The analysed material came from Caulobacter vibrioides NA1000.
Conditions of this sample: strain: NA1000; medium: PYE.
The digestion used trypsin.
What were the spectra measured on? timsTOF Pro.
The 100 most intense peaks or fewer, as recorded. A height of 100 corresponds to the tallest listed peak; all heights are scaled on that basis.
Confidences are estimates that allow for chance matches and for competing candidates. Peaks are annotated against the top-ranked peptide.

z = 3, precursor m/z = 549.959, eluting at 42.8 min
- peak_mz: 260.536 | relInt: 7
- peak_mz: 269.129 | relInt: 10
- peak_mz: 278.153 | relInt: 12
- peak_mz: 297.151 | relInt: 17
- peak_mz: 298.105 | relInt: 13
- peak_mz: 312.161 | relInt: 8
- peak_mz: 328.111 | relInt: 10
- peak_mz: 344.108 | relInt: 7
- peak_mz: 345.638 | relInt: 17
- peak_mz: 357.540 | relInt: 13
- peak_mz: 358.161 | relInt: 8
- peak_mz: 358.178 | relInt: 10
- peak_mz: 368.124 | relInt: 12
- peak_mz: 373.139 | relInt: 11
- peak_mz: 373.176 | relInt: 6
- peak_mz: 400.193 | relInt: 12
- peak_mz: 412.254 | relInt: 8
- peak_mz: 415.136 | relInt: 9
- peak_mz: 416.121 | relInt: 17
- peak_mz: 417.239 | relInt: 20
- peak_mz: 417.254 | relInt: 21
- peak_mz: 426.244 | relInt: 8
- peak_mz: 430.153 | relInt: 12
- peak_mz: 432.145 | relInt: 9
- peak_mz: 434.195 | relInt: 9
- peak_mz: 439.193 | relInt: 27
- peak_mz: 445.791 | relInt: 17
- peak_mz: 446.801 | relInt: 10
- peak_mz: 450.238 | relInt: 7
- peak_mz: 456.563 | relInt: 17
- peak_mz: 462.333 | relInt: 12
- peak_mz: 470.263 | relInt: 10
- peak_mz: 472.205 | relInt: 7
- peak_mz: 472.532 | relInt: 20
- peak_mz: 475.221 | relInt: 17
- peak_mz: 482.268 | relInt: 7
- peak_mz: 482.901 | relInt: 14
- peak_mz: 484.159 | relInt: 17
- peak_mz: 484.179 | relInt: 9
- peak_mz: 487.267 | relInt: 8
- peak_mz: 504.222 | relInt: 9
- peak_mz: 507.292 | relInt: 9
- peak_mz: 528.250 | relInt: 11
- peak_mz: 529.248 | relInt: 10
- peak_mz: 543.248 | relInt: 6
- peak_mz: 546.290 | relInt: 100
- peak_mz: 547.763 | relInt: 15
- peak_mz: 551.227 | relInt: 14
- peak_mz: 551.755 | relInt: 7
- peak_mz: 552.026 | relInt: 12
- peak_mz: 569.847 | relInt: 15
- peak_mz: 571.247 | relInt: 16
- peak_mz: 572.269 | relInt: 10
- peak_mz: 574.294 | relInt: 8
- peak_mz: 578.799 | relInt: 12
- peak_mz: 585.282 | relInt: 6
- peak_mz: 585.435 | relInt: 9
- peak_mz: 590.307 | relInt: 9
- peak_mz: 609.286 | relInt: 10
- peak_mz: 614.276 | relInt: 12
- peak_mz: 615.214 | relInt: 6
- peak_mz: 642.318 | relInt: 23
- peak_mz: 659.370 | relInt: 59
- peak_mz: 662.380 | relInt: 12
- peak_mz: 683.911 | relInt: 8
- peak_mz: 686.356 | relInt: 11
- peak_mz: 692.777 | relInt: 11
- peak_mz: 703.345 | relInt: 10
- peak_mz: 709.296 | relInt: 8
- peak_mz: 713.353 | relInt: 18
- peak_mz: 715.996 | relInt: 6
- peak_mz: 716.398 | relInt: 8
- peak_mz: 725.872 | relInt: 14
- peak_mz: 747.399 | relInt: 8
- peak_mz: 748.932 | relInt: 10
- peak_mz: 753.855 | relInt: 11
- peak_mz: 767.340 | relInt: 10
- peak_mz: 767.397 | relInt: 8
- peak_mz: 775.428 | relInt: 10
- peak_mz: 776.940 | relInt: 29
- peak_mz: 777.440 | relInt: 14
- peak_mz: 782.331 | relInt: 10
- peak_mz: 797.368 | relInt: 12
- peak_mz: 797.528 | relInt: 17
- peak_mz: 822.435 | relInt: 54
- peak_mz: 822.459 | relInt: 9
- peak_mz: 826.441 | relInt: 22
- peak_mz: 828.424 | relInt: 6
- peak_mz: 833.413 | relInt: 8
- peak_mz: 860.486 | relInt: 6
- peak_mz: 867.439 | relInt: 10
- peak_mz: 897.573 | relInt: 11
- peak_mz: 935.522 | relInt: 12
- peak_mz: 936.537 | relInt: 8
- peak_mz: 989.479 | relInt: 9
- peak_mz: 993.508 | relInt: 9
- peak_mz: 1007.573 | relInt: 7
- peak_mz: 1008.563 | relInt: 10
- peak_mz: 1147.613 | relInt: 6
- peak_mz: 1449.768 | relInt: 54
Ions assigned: {"417.239": "y3", "546.290": "y4", "659.370": "y5", "822.435": "y6", "935.522": "y7", "642.318": "b6", "713.353": "b7", "826.441": "b8", "989.479": "b9", "373.139": "int. DADA"}
Putative peptide: VLQDADAIYLEEIR
Match confidence: 90%
PTMs: none; Formula: C73H118N18O25; Calculated mass: 1646.8516 Da; Source protein: GMP synthase [glutamine-hydrolyzing] (guaA, B8GVI7); Position in protein: 418-431; Taxon: Caulobacter vibrioides